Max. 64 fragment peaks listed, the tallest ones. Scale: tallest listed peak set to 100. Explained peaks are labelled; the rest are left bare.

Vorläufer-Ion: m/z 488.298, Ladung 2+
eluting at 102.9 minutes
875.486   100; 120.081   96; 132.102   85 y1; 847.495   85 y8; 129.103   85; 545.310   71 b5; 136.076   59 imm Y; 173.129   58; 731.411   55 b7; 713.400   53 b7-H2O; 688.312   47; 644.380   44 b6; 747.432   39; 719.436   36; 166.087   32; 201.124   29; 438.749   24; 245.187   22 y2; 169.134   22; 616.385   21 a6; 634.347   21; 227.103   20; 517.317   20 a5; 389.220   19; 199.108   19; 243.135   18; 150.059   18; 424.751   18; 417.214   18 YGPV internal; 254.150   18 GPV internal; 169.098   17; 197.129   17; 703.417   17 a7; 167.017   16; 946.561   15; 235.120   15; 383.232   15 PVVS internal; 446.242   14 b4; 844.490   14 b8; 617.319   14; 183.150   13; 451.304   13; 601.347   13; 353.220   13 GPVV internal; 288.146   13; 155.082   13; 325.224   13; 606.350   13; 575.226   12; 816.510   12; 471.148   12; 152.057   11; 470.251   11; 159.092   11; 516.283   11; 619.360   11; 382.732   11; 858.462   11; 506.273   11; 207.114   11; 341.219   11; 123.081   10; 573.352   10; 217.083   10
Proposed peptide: KYGPVVSLL
Confidence in the match: confident, 99%
Lower-ranked matches: none close
Modified residues: none; Elemental formula: C47H78N10O12; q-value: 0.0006; From protein: Serine/threonine-protein kinase Kist (UHMK1, Q8TAS1); Organism: Homo sapiens; Neutral mass: 974.581 Da; Stretches of unproven order: Y2-P4

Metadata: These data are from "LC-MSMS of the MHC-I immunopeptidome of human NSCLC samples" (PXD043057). organism=Homo sapiens. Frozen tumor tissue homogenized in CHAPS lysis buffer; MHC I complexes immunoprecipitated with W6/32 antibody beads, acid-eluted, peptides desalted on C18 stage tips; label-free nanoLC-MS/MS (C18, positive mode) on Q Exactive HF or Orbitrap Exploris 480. Recorded for this sample: material: lung tumor tissue; clinical group: non-small cell lung carcinoma; extract: MHC class I immunoprecipitation (W6/32), eluted peptides. Digestion enzyme: none used.